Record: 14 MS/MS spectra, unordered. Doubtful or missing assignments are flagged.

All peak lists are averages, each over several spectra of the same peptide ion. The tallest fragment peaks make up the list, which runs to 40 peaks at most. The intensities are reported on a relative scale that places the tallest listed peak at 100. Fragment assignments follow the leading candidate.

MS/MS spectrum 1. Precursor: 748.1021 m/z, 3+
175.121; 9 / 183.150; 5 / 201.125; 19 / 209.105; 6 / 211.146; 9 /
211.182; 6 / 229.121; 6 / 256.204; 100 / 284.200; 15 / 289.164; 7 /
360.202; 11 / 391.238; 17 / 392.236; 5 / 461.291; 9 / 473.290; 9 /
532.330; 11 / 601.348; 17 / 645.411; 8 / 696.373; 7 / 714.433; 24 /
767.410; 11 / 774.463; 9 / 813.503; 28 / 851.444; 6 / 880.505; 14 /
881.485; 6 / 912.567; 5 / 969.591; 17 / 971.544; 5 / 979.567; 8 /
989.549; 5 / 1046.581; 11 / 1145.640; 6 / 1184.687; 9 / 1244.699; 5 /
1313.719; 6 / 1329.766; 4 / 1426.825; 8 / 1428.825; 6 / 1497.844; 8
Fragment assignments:
ion	m/z
y7	813.503
y6	714.433
y9	969.591
y5	601.348
int PLIHA	532.330
y3	360.202
y4	473.290
y1	175.121
int PLIH	461.291
y11	1184.687
y13	1426.825
y14	1497.844
int PLIHAL	645.411
y18²⁺	979.567
y2	289.164
y12	1313.719
y8	912.567
First choice: [Carboxymethyl]-LLPLIHALESQGVVIQLANR [0.99]
Modifications: carboxymethylation on the N-terminus
Explained intensity: 40%
Source protein: 23S rRNA (guanosine-2'-O-)-methyltransferase RlmB (rlmB, P63177)
Protein's organism: Escherichia coli
Order not shown by the fragments: L1-L2, P3-H6, S10-Q11

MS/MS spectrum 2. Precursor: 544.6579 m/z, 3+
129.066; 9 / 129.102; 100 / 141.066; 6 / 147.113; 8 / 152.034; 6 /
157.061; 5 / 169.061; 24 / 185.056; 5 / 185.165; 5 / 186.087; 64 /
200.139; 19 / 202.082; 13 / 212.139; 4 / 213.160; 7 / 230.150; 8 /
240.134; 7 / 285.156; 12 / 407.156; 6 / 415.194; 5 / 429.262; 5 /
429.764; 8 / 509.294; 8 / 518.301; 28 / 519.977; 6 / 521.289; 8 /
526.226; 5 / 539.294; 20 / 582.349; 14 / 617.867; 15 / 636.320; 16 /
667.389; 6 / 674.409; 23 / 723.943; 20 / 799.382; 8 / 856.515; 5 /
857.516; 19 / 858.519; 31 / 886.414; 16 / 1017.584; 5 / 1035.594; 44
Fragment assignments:
ion	m/z
y1-H2O	129.102
b2	186.087
y9	1035.594
y9²⁺	518.301
b2-NH3	169.061
y12²⁺	674.409
y4	539.294
y13²⁺	723.943
int AK	200.139
y11²⁺	617.867
y10²⁺	582.349
b3	285.156
y4-H2O	521.289
y1	147.113
y9-H2O²⁺	509.294
int VL	213.160
y5	667.389
y9-H2O	1017.584
int VL-CO	185.165
First choice: GQVLAKPGTIKPHT[Carbamidomethyl]K [0.99]
Modifications: carbamidomethylation on T14
Explained intensity: 69%
Order not shown by the fragments: G1-Q2, P7-I10, P12-T14

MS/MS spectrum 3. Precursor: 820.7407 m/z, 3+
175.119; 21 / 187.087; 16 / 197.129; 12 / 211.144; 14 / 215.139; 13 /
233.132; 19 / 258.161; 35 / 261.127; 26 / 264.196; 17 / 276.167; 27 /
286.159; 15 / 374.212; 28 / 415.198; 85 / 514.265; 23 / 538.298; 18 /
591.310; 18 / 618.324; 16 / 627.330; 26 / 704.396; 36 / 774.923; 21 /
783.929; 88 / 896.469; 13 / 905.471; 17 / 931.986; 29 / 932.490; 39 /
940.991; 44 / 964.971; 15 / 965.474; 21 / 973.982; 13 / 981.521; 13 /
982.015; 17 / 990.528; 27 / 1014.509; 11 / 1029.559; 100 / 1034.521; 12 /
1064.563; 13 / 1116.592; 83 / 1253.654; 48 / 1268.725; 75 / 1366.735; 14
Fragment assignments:
ion	m/z
y9	1029.559
y14²⁺	783.929
b3	415.198
y10	1116.592
y11	1253.654
y6	704.396
y2-H2O	258.161
y2	276.167
y11²⁺	627.330
b4	514.265
y1	175.119
y14-H2O²⁺	774.923
y18-NH3²⁺	965.474
y5	591.310
y11-H2O²⁺	618.324
y18-H2O²⁺	964.971
int WV	286.159
y12	1366.735
int PI	211.144
y18²⁺	973.982
y19-H2O²⁺	1014.509
First choice: DLWVASSC[Dioxidation]SLLHSPIDLSVETR [0.99]
Modifications: dioxidation on C8
Explained intensity: 62%
Source protein: 5-methyltetrahydropteroyltriglutamate--homocysteine methyltransferase (metE, P25665)
Protein's organism: Escherichia coli
Order not shown by the fragments: D1-W3, A5-C8, S9-L10, P14-D16, S18-E20

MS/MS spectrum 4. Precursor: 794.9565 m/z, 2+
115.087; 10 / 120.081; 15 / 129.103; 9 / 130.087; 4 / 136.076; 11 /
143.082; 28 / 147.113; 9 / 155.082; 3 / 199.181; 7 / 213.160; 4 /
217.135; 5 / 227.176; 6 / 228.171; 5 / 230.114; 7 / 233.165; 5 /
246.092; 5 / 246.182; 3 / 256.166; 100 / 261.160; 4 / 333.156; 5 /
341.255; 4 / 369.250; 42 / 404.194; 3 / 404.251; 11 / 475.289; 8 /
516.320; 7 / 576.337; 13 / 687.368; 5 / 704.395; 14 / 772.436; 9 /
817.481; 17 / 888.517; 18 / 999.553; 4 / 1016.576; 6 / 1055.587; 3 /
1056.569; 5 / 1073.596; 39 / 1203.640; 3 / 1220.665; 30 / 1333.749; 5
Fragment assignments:
ion	m/z
b2	256.166
b3	369.250
y11	1073.596
y12	1220.665
b1	143.082
y9	888.517
y8	817.481
immonium F	120.081
y7	704.395
y6	576.337
y4	404.251
a1	115.087
b7	772.436
y1	147.113
y1-H2O	129.103
y5	475.289
int QT	230.114
int LL-CO	199.181
b4	516.320
y10	1016.576
int LL	227.176
int LF-CO	233.165
y7-NH3	687.368
y11-NH3	1056.569
int FGQ	333.156
a2	228.171
y13	1333.749
y10-NH3	999.553
a3	341.255
y1-NH3	130.087
int LF	261.160
y2	246.182
y11-H2O	1055.587
int FGQA	404.194
y12-NH3	1203.640
First choice: [Carbamyl]-VLLFGQAIQTAGTVK [0.99]
Modifications: carbamylation on the N-terminus
Explained intensity: 94%
Source protein: Peptide chain release factor RF3 (prfC, P0A7I4)
Protein's organism: Escherichia coli
Order not shown by the fragments: G12-T13

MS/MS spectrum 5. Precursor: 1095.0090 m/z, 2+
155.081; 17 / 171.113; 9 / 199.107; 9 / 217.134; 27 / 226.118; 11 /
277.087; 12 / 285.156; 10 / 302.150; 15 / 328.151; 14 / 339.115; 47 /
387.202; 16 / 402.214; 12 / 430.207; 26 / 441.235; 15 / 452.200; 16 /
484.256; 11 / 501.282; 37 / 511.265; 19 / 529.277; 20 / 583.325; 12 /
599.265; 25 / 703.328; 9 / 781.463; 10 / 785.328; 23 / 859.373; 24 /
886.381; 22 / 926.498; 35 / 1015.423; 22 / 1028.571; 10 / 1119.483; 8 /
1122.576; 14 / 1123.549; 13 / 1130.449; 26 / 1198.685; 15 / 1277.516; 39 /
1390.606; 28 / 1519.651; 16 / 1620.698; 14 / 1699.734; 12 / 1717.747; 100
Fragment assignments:
ion	m/z
a6	501.282
b6	529.277
b6-H2O	511.265
b4	285.156
First choice: VGAGPFPTELFDETGEFLC[Dioxidation]K [0.60]; something else [0.40]

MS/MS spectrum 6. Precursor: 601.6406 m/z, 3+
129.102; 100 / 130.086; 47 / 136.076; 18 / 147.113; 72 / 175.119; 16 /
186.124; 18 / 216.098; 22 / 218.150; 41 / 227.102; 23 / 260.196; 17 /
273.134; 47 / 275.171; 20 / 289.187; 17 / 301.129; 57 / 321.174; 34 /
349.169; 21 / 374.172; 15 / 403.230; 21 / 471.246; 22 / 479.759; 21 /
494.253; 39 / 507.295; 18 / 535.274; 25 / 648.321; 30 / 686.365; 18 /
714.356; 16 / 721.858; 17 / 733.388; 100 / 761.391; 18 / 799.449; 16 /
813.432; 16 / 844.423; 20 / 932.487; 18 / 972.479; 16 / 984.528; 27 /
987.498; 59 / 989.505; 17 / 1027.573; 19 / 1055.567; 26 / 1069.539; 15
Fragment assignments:
ion	m/z
y7	733.388
y1-H2O	129.102
y1	147.113
b2	301.129
y1-NH3	130.086
a2	273.134
y2	218.150
int PE	227.102
b5-H2O²⁺	349.169
y8-NH3	844.423
immonium Y	136.076
y5	507.295
y9	989.505
y3	289.187
y9-NH3	972.479
int PEF	374.172
First choice: HYVEK[Carboxymethyl]VQQPEFAAAK [0.99]
Modifications: carboxymethylation on K5
Explained intensity: 53%
Source protein: Isocitrate lyase (aceA, P0A9G6)
Protein's organism: Escherichia coli
Order not shown by the fragments: H1-Y2, V3-V6, P9-E10, F11-A12

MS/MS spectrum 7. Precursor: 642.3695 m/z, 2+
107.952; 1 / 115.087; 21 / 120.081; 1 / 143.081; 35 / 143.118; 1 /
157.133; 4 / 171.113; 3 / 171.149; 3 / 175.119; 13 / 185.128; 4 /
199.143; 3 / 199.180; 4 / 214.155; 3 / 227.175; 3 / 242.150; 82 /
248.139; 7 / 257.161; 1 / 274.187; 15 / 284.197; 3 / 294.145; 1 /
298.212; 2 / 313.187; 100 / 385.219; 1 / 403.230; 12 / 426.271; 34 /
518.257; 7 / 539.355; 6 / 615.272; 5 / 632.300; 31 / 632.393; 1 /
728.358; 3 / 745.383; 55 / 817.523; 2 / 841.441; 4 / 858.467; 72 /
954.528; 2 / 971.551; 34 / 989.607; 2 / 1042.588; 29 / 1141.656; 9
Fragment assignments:
ion	m/z
b3	313.187
b2	242.150
y7	858.467
y6	745.383
b1	143.081
b4	426.271
y8	971.551
y5	632.300
y9	1042.588
a1	115.087
y2	274.187
y1	175.119
y3	403.230
y10	1141.656
y4	518.257
b5	539.355
y5-NH3	615.272
int AI-CO	157.133
y7-NH3	841.441
int IL-CO	199.180
int AI	185.128
a2	214.155
int VAI	284.197
y6-NH3	728.358
int VA	171.113
int IL	227.175
int AIL	298.212
y8-NH3	954.528
y3-H2O	385.219
y2-NH3	257.161
int VA-CO	143.118
First choice: [Carbamyl]-VVAILLNDEVR [0.99]
Modifications: carbamylation on the N-terminus
Explained intensity: 96%
Source protein: Catalase HPII (katE, P21179)
Protein's organism: Escherichia coli
Order not shown by the fragments: none

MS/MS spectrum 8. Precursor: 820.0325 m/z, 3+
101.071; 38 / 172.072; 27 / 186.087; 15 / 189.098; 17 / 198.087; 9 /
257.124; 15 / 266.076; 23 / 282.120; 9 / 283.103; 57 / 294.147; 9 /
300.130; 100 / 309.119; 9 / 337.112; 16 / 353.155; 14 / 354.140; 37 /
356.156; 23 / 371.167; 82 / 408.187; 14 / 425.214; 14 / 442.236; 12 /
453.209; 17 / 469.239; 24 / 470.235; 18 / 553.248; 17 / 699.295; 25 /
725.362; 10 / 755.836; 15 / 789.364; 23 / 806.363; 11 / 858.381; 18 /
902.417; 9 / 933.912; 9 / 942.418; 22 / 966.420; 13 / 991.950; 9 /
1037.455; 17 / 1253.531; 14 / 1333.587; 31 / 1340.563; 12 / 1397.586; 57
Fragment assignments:
ion	m/z
b3	300.130
b4	371.167
b3-NH3	283.103
immonium Q	101.071
b4-NH3	354.140
b2	172.072
b5	470.235
b5-NH3	453.209
y5	553.248
int GQA	257.124
int GQ	186.087
b4-H2O	353.155
y18²⁺	966.420
a5	442.236
b3-H2O	282.120
y2	294.147
First choice: NGQAVGT[Carbamidomethyl]NTIGSSEACM[Carbamidomethyl]LGGMAM[Oxidation]K [0.75]; NGQAVGT[Carbamidomethyl]NTIGSSEACMLGGM[Carbamidomethyl]AM[Oxidation]K [0.05]; something else [0.20]
The site of the modification is ambiguous.

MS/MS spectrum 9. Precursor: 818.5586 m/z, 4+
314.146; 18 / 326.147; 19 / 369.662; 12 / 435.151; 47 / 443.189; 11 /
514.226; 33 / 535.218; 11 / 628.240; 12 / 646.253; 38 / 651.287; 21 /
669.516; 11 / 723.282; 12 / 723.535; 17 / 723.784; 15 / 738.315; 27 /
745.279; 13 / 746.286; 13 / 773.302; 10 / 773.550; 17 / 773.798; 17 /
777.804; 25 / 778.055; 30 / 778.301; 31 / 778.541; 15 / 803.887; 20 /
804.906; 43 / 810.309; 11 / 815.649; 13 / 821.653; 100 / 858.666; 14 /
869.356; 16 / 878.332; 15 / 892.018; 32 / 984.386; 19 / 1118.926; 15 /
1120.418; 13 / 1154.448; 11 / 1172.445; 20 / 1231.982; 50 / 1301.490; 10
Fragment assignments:
ion	m/z
y5	514.226
y7	738.315
y6	651.287
y11	1172.445
y9	984.386
y6²⁺	326.147
y3	314.146
y8	869.356
y14²⁺	745.279
y7²⁺	369.662
y4	443.189
y12	1301.490
First choice: DMTQPEGEHSAHEGM[Oxidation]EGMEGMDMSHAESAH [0.45]; DM[Oxidation]TQPEGEHSAHEGMEGMEGMDMSHAESAH [0.40]; something else [0.15]
The site of the modification is ambiguous.

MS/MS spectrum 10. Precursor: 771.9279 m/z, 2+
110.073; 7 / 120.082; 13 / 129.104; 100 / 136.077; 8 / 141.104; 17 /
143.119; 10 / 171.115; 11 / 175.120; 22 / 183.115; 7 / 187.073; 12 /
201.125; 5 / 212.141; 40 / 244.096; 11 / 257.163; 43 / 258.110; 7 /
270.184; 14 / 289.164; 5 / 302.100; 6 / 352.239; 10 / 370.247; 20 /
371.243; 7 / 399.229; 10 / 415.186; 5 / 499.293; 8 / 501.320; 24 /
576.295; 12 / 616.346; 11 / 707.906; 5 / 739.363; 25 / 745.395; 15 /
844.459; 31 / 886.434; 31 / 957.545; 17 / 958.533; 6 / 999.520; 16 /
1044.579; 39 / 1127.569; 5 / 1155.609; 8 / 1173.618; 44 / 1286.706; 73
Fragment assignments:
ion	m/z
y11	1286.706
y10	1173.618
b2	257.163
y9	1044.579
y7	844.459
y4	501.320
y1	175.120
b3	370.247
y8	957.545
y6	745.395
y5	616.346
b3-H2O	352.239
b4	499.293
int SL-H2O	183.115
y8 M+1	958.533
int SL	201.125
y2	289.164
y12²⁺	707.906
First choice: [Carbamidomethyl]-AKLESLVEDLVNR [0.95]
Modifications: carbamidomethylation on the N-terminus
Explained intensity: 51%
Source protein: Chaperone protein DnaK (dnaK, P0A6Y8)
Protein's organism: Escherichia coli
Order not shown by the fragments: L10-V11

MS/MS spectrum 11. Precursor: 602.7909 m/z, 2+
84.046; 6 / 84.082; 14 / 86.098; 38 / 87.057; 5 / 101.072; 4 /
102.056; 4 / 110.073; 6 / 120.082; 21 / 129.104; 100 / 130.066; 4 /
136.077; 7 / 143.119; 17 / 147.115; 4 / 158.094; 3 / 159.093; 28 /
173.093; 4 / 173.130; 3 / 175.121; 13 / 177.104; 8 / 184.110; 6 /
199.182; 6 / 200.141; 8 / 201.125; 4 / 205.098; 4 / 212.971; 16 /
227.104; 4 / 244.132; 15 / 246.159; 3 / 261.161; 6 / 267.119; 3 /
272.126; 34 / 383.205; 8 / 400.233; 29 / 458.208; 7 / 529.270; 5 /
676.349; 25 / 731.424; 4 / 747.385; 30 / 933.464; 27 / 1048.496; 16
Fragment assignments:
ion	m/z
a1	129.104
b2	272.126
y6	747.385
y3	400.233
immonium W	159.093
y7	933.464
y5	676.349
immonium F	120.082
y8	1048.496
a2	244.132
y1	175.121
y3-NH3	383.205
b3	458.208
immonium E-H2O	84.046
int EP	227.104
immonium E	102.056
immonium Q	101.072
y1-NH3	158.094
First choice: [Carbamidomethyl]-VDWAFEPQR [0.98]
Modifications: carbamidomethylation on the N-terminus
Explained intensity: 68%
Source protein: Enterobactin synthase component B (entB, P0ADI4)
Protein's organism: Escherichia coli
Order not shown by the fragments: F5-E6, P7-Q8

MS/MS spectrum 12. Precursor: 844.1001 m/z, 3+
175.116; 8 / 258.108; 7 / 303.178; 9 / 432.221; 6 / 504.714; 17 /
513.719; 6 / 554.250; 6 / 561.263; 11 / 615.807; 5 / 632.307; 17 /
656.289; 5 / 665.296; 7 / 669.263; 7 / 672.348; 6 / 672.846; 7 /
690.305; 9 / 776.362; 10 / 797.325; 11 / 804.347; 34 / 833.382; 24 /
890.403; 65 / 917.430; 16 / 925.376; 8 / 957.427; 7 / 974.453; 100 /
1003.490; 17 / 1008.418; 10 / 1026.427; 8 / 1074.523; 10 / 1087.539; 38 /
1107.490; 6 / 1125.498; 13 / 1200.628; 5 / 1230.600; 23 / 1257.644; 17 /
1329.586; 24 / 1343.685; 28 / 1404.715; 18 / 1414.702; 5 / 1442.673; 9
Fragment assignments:
ion	m/z
y10	890.403
b13	1343.685
y9	833.382
b12	1230.600
y6	632.307
y11	1003.490
y8	776.362
y12	1074.523
b13²⁺ M+1	672.846
b3	258.108
b13²⁺	672.348
b12²⁺	615.807
First choice: GAELANSF[Deamidated]KPDVIIALGGGSPMDAAK [0.90]
Modifications: deamidation on F8
Explained intensity: 34%
Source protein: Bifunctional aldehyde-alcohol dehydrogenase AdhE (adhE, P0A9Q7)
Protein's organism: Escherichia coli
Order not shown by the fragments: G1-E3, L4-V12, G19-S20, P21-K26

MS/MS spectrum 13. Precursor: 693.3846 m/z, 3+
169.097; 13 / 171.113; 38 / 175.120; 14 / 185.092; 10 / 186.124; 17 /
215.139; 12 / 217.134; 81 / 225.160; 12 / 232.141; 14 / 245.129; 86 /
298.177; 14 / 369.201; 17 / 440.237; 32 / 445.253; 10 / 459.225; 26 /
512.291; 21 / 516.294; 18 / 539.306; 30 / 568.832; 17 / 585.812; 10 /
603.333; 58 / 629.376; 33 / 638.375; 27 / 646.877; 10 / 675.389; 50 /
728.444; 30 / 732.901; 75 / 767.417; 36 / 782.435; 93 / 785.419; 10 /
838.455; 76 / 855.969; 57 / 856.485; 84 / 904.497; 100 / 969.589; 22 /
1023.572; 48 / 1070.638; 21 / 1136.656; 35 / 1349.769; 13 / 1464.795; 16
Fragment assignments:
ion	m/z
y8	838.455
b2	171.113
y7	767.417
y4	440.237
y5	539.306
y6	638.375
int PFVD	459.225
y3	369.201
y2	232.141
y1	175.120
b8	785.419
First choice: IGVPFVDGGVIK[Carboxymethyl]AEVVAHGR [0.99]
Modifications: carboxymethylation on K12
Explained intensity: 23%
Source protein: Large ribosomal subunit protein bL21 (rplU, P0AG48)
Protein's organism: Escherichia coli
Order not shown by the fragments: I1-G2, V3-G8, G9-K12

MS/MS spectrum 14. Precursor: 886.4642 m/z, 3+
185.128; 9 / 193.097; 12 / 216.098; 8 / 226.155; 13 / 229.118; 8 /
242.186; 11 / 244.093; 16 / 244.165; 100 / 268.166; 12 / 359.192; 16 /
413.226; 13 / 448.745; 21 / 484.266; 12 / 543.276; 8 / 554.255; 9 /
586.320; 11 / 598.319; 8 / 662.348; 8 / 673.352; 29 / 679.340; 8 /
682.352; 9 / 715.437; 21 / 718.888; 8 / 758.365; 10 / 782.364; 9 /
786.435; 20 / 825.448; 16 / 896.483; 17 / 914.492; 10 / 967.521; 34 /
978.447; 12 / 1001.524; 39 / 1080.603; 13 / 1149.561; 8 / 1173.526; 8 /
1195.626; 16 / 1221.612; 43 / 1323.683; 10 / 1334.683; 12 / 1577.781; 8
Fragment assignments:
ion	m/z
y2	244.165
y10	1221.612
y9	1001.524
b10	967.521
y6	673.352
b9²⁺	448.745
y7	786.435
b9	896.483
b8	825.448
b12	1195.626
int DQ	244.093
y3	359.192
b8²⁺	413.226
b11	1080.603
y2-H2O	226.155
y11	1334.683
b10²⁺	484.266
b3-H2O	268.166
y5	586.320
int LK	242.186
y8	914.492
b13	1323.683
int PEGQAA	554.255
int AL	185.128
int LD	229.118
int SQ	216.098
b12²⁺	598.319
b14²⁺	718.888
b13²⁺	662.348
y13	1577.781
First choice: ATLKPEGQAALDQLY[Carbamidomethyl]SQLSNLDPK [0.99]
Modifications: carbamidomethylation on Y15
Explained intensity: 84%
Source protein: Outer membrane protein A (ompA, P0A910)
Protein's organism: Escherichia coli
Order not shown by the fragments: A1-Q8, N20-L21, P23-K24

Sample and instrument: Organism: Escherichia coli. The spectra were recorded with HCD fragmentation.